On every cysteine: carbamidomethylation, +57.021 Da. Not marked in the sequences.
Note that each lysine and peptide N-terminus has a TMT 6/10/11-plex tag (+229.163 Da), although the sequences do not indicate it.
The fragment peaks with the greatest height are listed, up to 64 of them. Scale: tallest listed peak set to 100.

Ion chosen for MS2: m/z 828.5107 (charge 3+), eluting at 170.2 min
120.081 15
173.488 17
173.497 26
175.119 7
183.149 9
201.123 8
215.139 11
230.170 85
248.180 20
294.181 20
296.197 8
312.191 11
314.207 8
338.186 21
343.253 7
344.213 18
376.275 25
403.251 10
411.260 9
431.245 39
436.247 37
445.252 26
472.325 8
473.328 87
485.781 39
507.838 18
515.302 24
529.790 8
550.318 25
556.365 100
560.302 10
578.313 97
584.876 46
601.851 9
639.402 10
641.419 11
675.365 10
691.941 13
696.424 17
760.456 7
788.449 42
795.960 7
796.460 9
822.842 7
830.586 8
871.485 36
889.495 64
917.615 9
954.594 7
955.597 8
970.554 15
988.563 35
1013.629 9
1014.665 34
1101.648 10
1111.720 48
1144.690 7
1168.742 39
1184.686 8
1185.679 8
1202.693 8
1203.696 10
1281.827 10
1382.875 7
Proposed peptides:
1. NSFPITVITLGPPSKPK | confident
Chemical formula: C108[13C]12H198N23[15N]3O29
Monoisotopic mass: 2482.5132 Da
Share of listed intensity explained: 77%
Cleavages seen: 16 of 16
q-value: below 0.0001
Precursor neutral mass: 2482.510 Da
Fragment assignments: 376.28 is y1 | 473.33 is y2 | 830.59 is y3 | 917.62 is y4 | 1014.67 is y5 | 507.84 is y5 2+ | 1111.72 is y6 | 556.37 is y6 2+ | 1168.74 is y7 | 584.88 is y7 2+ | 1281.83 is y8 | 641.42 is y8 2+ | 1382.88 is y9 | 691.94 is y9 2+ | 344.21 is b1 | 431.25 is b2 | 578.31 is b3 | 675.37 is b4 | 788.45 is b5 | 889.50 is b6 | 988.56 is b7 | 1101.65 is b8 | 1202.69 is b9 | 560.30 is b3-H2O | 871.49 is b6-H2O | 970.55 is b7-H2O | 1184.69 is b9-H2O | 1185.68 is b9-NH3 | 403.25 is a2 | 550.32 is a3 | 760.46 is a5 | 822.84 is prec-NH3 3+ | 201.12 is int(TV) | 215.14 is int(IT) | 294.18 is int(PIT-H2O) | 296.20 is int(ITV-H2O) | 312.19 is int(PIT) | 314.21 is int(ITV) | 411.26 is int(PITV) | 639.40 is int(PPSK) | 120.08 is immonium F | 230.17 is tag ion | 1203.70 is b9 isotope

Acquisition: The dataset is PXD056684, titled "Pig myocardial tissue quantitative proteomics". Organism of origin: Sus scrofa domesticus. Experimental condition: strain: Large White; material: myocardial tissue. Digested with trypsin. Setup: Orbitrap Fusion, HCD.